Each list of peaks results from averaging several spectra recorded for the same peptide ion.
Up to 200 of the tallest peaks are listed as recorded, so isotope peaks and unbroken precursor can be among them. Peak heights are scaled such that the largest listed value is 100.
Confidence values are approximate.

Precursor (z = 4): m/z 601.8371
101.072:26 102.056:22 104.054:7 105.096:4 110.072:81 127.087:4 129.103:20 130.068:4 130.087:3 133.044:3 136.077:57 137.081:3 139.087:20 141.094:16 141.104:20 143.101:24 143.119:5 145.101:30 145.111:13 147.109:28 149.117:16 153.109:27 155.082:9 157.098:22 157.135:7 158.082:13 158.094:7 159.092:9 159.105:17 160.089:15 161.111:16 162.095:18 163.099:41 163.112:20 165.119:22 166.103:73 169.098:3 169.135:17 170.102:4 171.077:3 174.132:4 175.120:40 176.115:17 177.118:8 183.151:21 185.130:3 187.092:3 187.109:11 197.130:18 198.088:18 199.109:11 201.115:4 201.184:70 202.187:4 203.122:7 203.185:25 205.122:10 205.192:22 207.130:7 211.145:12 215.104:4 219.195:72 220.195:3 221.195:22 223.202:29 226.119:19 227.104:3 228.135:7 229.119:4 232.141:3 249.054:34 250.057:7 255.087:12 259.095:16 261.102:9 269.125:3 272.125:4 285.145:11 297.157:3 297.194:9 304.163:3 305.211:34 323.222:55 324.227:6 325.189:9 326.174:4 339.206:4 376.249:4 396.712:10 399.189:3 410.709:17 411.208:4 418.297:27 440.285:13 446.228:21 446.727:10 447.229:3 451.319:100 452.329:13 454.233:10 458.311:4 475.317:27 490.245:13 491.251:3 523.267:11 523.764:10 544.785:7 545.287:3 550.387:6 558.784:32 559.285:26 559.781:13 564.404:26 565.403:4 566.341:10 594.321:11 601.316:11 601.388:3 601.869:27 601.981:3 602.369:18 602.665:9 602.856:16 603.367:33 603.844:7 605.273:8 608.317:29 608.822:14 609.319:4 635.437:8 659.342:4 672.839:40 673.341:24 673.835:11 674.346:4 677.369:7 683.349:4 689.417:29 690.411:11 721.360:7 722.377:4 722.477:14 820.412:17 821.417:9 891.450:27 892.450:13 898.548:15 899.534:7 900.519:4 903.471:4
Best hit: (itraq8)-FC(cam)AHAPGAVEPLQSAIK(itraq8)
Estimated confidence: 0.99
Share of listed intensity explained: 32% | Backbone bonds with an ion: 12 of 16 | Protein: NADH-quinone oxidoreductase subunit F (nuoF, P31979) | Position in protein: 397-413
Ions assigned:
m/z 101.072: Q immonium
m/z 102.056: E immonium
m/z 110.072: H immonium
m/z 133.044: C(cam) immonium
m/z 226.119: internal-APG
m/z 228.135: internal-GAV
m/z 297.157: internal-APGA
m/z 305.211: intact tag
m/z 325.189: internal-PGAV
m/z 326.174: internal-VEP
m/z 339.206: internal-PLQ
m/z 410.709: b4(2+)
m/z 411.208: b4(2+)+i
m/z 446.228: b5(2+)
m/z 446.727: b5(2+)+i
m/z 447.229: b5(2+)+2i
m/z 451.319: y1
m/z 452.329: y1+i
m/z 454.233: internal-PGAVE
m/z 523.267: b7(2+)
m/z 523.764: b7(2+)+i
m/z 558.784: b8(2+)
m/z 559.285: b8(2+)+i
m/z 559.781: b8(2+)+2i
m/z 564.404: y2
m/z 565.403: y2+i
m/z 608.317: b9(2+)
m/z 608.822: b9(2+)+i
m/z 609.319: b9(2+)+2i
m/z 635.437: y3
m/z 672.839: b10(2+)
m/z 673.341: b10(2+)+i
m/z 673.835: b10(2+)+2i
m/z 674.346: b10(2+)+3i
m/z 683.349: b3
m/z 721.360: b11(2+)
m/z 722.477: y4
m/z 820.412: b4
m/z 821.417: b4+i
m/z 891.450: b5
m/z 892.450: b5+i

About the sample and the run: The sample was prepared from Escherichia coli. Precursor fragmentation: HCD.